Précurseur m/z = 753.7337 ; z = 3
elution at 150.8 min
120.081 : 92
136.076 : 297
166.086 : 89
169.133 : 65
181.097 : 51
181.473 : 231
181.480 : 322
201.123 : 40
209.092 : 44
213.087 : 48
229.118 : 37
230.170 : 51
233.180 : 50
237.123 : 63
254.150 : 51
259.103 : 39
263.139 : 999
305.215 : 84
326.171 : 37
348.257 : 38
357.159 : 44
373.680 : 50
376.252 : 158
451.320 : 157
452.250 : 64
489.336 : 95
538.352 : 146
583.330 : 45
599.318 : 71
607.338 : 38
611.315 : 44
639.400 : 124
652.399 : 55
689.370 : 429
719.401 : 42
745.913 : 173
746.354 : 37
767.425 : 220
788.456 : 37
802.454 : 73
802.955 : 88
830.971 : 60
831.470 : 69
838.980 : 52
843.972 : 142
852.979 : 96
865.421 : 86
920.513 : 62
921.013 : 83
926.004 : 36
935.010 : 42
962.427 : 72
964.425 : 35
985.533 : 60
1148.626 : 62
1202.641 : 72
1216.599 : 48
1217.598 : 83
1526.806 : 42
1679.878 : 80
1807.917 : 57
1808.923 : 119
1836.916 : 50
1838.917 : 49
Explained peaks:
| m/z | ion |
|---|---|
| 166.086 | y1 |
| 263.139 | y2 |
| 376.252 | b1 |
| 489.336 | b2 |
| 652.399 | b3 |
| 767.425 | b4 |
| 583.330 | b7++ |
| 689.370 | b9++ |
| 745.913 | b10++ |
| 802.454 | b11++ |
| 852.979 | b12++ |
| 1148.626 | b7-NH3 |
| 843.972 | b12-H2O++ |
| 926.004 | b13-NH3++ |
| 348.257 | a1 |
| 201.123 | internal DI-CO |
| 213.087 | internal PD |
| 229.118 | internal DI |
| 326.171 | internal PDL |
| 120.081 | F immonium |
| 136.076 | Y immonium |
| 305.215 | tag ion |
| 802.955 | b11++ M+1 |
Shortlist:
1. [TMTpro]-AIYDIERPDLITYEPF - secure, 99%
Molecular formula: C100[13C]7H160N20[15N]2O31 | Calculated mass: 2258.1795 Da | Cleavages seen: 11 of 15 | Specificity: one end was not made by the enzyme

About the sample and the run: Organisms in this study: Homo sapiens and Mus musculus. The sample: run type: fraction series; material: hippocampus; tmt channels: wild type and Crbn knockout mice (4 each); fraction: 4. For digestion, trypsin was used. Instrument: Orbitrap Eclipse, HCD.